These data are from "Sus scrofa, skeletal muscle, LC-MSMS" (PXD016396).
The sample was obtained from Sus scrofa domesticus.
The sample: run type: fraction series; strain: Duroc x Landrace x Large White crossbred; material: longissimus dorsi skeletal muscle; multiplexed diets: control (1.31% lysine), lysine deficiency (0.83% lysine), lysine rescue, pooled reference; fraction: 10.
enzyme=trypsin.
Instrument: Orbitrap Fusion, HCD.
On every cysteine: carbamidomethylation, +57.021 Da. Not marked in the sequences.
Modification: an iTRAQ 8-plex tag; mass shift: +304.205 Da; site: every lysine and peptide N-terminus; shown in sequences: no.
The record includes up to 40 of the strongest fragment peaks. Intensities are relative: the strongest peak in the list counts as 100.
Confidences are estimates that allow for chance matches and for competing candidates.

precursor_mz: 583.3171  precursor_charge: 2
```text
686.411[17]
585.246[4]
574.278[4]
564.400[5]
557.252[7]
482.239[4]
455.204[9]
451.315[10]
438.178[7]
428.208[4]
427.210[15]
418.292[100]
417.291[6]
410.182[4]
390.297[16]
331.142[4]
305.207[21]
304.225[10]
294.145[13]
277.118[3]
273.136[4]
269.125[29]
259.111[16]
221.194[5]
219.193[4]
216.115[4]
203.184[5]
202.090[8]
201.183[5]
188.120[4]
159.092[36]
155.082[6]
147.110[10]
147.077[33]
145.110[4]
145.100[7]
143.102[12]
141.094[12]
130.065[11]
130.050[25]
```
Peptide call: IPGNWFQ (very likely)
Modifications: only the fixed ones; Calculated monoisotopic mass: 1164.6234 Da; Bonds covered: 4 of 6
Identified fragments: y1-NH3 at 130.050, y1 at 147.077, internal PG at 155.082, immonium W at 159.092, internal PGN at 269.125, y2-NH3 at 277.118, y2 at 294.145, a1 at 390.297, b1 at 418.292, internal PGNW at 455.204, b4 at 686.411